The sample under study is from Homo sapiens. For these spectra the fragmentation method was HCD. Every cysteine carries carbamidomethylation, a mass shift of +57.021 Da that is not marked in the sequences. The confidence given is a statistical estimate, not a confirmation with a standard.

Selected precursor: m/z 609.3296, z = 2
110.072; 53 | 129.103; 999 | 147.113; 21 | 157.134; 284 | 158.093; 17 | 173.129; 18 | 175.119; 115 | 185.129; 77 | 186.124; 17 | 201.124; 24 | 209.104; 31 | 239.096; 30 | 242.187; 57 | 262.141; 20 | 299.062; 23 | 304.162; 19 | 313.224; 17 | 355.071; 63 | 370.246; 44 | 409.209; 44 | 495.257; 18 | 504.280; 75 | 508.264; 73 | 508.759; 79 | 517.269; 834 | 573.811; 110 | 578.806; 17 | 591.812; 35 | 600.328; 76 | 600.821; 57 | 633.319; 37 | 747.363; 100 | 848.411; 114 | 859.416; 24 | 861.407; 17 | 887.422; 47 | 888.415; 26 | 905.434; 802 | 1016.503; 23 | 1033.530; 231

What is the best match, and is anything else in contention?
ALKGTNESLER (99%)

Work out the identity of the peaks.
m/z 517.269: y9++
m/z 905.434: y8+
m/z 157.134: a2+
m/z 1033.530: y9+
m/z 175.119: y1+
m/z 848.411: y7+
m/z 573.811: y10++
m/z 747.363: y6+
m/z 508.759: y9-NH3++
m/z 185.129: b2+
m/z 600.328: p-H2O++
m/z 504.280: y4+
m/z 508.264: y9-H2O++
m/z 242.187: LK internal
m/z 600.821: p-NH3++
m/z 887.422: y8-H2O+
m/z 370.246: b4+
m/z 633.319: y5+
m/z 888.415: y8-NH3+
m/z 201.124: SL internal
m/z 1016.503: y9-NH3+
m/z 304.162: y2+
m/z 173.129: SL-CO internal
m/z 186.124: KG internal
m/z 158.093: y1-NH3+
m/z 313.224: b3+

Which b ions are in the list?
b2, b3 and b4.